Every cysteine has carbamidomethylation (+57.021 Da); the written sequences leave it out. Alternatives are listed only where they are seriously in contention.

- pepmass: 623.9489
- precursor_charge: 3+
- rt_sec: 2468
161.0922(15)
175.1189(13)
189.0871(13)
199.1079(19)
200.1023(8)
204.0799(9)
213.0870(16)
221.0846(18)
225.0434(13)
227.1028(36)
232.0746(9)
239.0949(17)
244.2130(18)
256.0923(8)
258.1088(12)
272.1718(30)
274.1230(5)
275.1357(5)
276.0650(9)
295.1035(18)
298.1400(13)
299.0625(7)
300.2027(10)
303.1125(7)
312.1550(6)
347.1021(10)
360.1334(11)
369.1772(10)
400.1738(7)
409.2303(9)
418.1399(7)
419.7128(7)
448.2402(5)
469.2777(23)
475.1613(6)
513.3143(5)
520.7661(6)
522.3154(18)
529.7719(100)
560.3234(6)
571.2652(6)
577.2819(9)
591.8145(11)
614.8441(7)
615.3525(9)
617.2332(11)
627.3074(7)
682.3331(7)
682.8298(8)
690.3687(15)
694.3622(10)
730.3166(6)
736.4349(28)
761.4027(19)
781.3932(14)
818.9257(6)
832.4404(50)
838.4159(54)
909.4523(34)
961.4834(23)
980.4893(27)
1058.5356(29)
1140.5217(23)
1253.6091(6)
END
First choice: AADCAQLCAAGSGDLHPR (confidence 99%)
PTMs: only the fixed ones; Chemical formula: C74H120N26O27S2; Backbone bonds with an ion: 13 of 17; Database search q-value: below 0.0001; Source protein: Adhesin 112 (EhADH112) (EHI_181220, A0A8U0WNY2); Residues: 155-172; Observed mass: 1868.825 Da
What each peak is: 175.1189 y(1) | 200.1023 internal AAG | 258.1088 b(3) | 272.1718 y(2) | 303.1125 internal CAA | 347.1021 internal ADC | 360.1334 internal CAQ | 409.2303 y(3) | 418.1399 b(4) | 419.7128 y(8)^2 | 475.1613 internal DCAQ | 522.3154 y(4) | 617.2332 b(6) | 627.3074 y(12)^2 | 682.3331 y(13)-18^2 | 682.8298 y(13)-17^2 | 694.3622 y(6) | 730.3166 b(7) | 781.3932 y(7) | 838.4159 y(8) | 909.4523 y(9) | 980.4893 y(10) | 1140.5217 y(11) | 1253.6091 y(12)

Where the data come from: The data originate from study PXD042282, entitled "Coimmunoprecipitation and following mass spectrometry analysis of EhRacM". The sample material stems from Entamoeba histolytica HM-1:IMSS. The study asks which proteins bind the Rho small GTPase EhRacM, a negative regulator of macropinocytosis in Entamoeba histolytica. HA-tagged EhRacM and an empty HA vector (mock) were expressed in trophozoites, crosslinked, and immunoprecipitated with anti-HA. Three independent co-IP pairs were analysed by shotgun proteomics. The digestion used trypsin. Measured on Orbitrap Fusion Lumos.